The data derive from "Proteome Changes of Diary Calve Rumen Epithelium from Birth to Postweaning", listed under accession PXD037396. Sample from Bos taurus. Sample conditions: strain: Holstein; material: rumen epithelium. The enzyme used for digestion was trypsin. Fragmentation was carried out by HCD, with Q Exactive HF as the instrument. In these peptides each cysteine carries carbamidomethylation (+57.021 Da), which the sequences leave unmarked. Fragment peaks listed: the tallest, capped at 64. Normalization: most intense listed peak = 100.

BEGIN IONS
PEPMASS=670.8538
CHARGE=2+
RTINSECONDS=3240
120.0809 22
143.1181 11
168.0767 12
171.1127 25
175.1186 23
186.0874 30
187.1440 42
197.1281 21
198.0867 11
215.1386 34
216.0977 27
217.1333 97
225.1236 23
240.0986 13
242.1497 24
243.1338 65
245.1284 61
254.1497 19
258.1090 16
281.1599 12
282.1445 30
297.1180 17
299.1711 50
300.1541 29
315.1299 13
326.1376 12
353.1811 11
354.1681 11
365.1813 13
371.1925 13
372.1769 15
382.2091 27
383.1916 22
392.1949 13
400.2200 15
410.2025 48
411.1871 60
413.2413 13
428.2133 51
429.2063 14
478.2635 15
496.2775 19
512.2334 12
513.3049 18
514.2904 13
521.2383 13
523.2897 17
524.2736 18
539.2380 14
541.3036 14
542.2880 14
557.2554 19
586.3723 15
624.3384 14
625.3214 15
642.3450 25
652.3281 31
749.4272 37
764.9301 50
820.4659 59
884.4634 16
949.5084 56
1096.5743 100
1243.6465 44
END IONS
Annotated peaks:
| m/z | ion |
|---|---|
| 120.08 | Imm-F |
| 175.12 | y1 |
| 217.13 | a2 |
| 245.13 | b2 |
| 299.17 | internal INA |
| 392.19 | b3 |
| 521.24 | b4 |
| 586.37 | y5 |
| 749.43 | y6 |
| 820.47 | y7 |
| 949.51 | y8 |
| 1096.57 | y9 |
| 1243.65 | y10 |
Proposed peptide: PFFEAYINALR (99%)
Calculated mass: 1339.6925 Da
Bonds covered: 7 of 10
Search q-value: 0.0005
Precursor neutral mass: 1339.693 Da
Residues whose order the peaks leave open: I7-L10